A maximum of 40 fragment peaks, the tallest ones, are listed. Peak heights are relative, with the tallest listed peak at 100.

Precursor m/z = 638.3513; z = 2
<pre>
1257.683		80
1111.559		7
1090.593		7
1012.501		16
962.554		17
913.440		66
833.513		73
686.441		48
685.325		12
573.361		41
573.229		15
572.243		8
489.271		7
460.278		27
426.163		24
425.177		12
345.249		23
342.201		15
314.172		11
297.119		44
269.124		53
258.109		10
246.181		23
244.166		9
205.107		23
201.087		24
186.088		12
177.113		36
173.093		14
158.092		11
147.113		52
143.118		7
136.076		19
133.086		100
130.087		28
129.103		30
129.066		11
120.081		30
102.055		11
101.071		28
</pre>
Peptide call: QGGAEFLLDVVK - secure, 99%
Modifications: none | Formula: C58H94N14O18 | Calculated mass: 1274.6871 Da | Intensity explained: 68% | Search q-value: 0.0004 | Source protein: Kinesin-like protein (Tb10.61.1750, Q388B7) | Taxon: Trypanosoma brucei | Stretches of unproven order: Q1-G2, G3-A4
Peak identities: y7 (833.513), b9-H2O (913.440), y1 (147.113), y6 (686.441), b4-NH3 (297.119), y5 (573.361), y1-H2O (129.103), imm F (120.081), y1-NH3 (130.087), a1 (101.071), y4 (460.278), b5-NH3 (426.163), int. AE (201.087), y3 (345.249), y2 (246.181), y8 (962.554), b10-H2O (1012.501), b6-NH3 (573.229), int. LLD (342.201), int. AE-CO (173.093), b5-H2O (425.177), b7-H2O (685.325), b2 (186.088), imm E (102.055), int. DVV (314.172), a2 (158.092), int. GA (129.066), int. GAE (258.109), b6-H2O (572.243), int. FLLD (489.271)

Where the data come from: Taxon: Trypanosoma brucei. Conditions of this sample: material: cells; time: bloodstream form. The proteins underwent trypsin digestion. MS/MS acquired on Q Exactive. These are deconvoluted peaks, so an ion of higher charge, the precursor included, can appear at its 1+ m/z.